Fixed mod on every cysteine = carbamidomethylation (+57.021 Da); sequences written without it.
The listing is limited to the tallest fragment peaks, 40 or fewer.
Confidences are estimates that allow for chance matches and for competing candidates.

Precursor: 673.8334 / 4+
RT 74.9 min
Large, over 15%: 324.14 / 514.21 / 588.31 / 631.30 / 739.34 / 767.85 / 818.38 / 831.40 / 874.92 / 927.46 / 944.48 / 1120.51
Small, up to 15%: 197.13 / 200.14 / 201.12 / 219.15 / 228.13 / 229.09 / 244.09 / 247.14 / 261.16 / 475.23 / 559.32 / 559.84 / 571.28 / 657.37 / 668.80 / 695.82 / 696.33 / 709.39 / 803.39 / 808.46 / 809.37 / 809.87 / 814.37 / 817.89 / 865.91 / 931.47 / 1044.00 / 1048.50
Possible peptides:
#1 VFNNIGADLLTGSESENKEDGLQNK | 99%
Intensity explained: 76%
Backbone bonds with an ion: 13 of 24
Taxon: Homo sapiens
Precursor neutral mass: 2691.304 Da
Order not shown by the fragments: V1-F2, G6-D8, S15-K18, E19-D20, G21-Q23, N24-K25
Fragment ions:
int(NI-CO) 200.14
a(2) 219.15
int(NI) 228.13
int(NN) 229.09
int(EN) 244.09
b(2) 247.14
y(2) 261.16
b(4) 475.23
y(5) 559.32
b(5)-NH3 571.28
b(5) 588.31
y(11)^2 631.30
y(12)^2 695.82
y(12)^2 isotope 696.33
y(13)^2 739.34
y(14)^2 767.85
y(7) 803.39
y(15)-H2O^2 809.37
y(15)-NH3^2 809.87
b(8)-NH3 814.37
y(15)^2 818.38
b(8) 831.40
y(16)-H2O^2 865.91
y(16)^2 874.92
b(9)-NH3 927.46
b(9) 944.48
y(20)-H2O^2 1044.00

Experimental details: The sample under study is from Homo sapiens. Sample conditions: strain: A549; material: cells; treatment: TNF-alpha; extract: FLAG-TNF receptor complex pull-down, in-gel digestion; method: SILAC labelling; fraction: 2. Enzyme: trypsin. The data were collected using HCD fragmentation.